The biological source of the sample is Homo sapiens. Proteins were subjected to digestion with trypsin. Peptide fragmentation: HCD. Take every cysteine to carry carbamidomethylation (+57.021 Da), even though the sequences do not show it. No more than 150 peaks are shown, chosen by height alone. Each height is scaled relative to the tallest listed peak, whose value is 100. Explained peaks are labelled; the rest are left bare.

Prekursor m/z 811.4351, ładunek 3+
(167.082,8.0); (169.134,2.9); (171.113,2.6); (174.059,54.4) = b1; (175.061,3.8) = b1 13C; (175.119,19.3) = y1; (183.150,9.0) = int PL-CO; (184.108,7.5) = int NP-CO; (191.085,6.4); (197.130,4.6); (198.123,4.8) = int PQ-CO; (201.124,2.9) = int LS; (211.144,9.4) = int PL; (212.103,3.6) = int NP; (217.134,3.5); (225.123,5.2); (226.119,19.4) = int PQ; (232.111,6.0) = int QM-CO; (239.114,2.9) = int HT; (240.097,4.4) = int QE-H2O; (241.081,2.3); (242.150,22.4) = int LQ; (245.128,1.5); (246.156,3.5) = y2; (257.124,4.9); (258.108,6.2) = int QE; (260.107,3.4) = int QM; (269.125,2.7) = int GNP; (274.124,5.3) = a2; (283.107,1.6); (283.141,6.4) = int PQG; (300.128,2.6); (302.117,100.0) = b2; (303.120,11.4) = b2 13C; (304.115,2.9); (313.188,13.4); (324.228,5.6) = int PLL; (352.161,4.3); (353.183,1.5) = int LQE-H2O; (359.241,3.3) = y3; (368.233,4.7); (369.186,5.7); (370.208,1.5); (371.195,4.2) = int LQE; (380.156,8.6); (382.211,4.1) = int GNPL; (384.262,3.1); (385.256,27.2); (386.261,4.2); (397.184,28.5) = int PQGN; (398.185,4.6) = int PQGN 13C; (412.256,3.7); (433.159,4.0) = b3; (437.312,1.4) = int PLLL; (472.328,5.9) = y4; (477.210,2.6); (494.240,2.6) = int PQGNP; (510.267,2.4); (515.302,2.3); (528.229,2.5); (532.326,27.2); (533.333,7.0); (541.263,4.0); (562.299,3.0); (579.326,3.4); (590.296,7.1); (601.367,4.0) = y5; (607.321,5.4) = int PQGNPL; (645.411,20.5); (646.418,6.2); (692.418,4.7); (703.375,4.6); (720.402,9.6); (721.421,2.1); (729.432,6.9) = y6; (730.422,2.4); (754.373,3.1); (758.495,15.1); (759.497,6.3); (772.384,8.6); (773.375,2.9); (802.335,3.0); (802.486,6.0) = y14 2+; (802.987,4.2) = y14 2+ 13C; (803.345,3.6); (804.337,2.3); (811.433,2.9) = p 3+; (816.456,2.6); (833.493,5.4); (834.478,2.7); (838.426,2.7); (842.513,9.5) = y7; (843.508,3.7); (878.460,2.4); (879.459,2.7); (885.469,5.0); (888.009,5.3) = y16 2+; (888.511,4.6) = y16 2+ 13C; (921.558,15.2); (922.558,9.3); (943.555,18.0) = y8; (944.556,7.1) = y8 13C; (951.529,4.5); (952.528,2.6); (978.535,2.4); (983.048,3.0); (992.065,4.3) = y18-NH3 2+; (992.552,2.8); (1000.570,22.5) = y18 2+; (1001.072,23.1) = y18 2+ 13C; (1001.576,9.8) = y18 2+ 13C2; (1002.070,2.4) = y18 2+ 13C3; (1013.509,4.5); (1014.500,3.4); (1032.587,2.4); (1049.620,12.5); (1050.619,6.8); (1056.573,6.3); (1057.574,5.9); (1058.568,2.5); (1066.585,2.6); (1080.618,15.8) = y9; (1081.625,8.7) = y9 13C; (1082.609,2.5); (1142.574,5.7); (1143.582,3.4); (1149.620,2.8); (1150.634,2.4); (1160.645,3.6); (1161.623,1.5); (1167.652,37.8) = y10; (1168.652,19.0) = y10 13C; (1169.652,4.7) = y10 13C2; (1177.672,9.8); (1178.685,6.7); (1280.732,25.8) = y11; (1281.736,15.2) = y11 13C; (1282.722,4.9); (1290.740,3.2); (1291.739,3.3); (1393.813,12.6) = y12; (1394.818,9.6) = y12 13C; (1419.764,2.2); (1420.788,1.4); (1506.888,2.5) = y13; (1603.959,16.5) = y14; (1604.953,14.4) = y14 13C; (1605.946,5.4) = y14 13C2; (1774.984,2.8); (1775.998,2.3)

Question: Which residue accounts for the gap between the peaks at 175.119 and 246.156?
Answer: For a gap of 71.037, the match is alanine (A), with residue mass 71.037.

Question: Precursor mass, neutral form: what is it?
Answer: The neutral mass is 2431.283 Da, from (m/z − 1.00728) × 3.

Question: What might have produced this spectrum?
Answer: [Acetyl]-MQMPQGNPLLLSHTLQELLAR
Match probability: 99%